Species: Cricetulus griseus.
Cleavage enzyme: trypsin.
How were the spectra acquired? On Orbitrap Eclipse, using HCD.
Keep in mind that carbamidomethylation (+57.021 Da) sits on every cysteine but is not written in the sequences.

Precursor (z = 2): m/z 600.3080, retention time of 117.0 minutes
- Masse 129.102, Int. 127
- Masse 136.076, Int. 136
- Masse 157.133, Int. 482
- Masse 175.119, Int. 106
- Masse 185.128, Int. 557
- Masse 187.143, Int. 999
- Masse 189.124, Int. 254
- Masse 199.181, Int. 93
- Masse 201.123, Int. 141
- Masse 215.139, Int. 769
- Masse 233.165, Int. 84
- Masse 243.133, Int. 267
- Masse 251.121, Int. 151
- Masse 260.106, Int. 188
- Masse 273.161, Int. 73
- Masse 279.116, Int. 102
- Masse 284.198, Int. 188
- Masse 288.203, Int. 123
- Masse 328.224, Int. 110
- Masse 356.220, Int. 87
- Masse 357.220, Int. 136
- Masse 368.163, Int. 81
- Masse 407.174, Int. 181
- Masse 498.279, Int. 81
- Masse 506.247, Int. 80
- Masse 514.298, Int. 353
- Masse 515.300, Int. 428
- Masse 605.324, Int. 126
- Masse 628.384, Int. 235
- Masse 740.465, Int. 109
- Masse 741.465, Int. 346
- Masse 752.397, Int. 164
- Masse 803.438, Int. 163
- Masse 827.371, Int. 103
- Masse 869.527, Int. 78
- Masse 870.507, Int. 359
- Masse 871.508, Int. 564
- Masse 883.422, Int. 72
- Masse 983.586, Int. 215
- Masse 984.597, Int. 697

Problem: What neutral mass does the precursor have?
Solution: Multiplying (m/z − 1.00728) by 2 gives a neutral mass of 1198.601 Da.

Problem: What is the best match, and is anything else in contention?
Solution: ALVTGYFMQVA - high

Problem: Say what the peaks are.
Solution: {"b2": 185.13, "a2": 157.13, "y2": 189.12, "b3": 284.20, "internal FMQ": 407.17, "b7": 752.40, "imm Y": 136.08, "b6": 605.32, "internal GYF": 368.16, "b8": 883.42}

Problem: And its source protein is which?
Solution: ATP-dependent RNA helicase DHX15 (Dhx15, A0A3L7INC4), residues 692 to 702 (shared; other genes: 1).

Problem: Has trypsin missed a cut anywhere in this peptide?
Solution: None.

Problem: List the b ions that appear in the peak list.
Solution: b2, b3, b6, b7 and b8.

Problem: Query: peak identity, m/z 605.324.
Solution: For m/z 605.324, the assignment is b6: the first 6 residues (ALVTGY), charge 1+.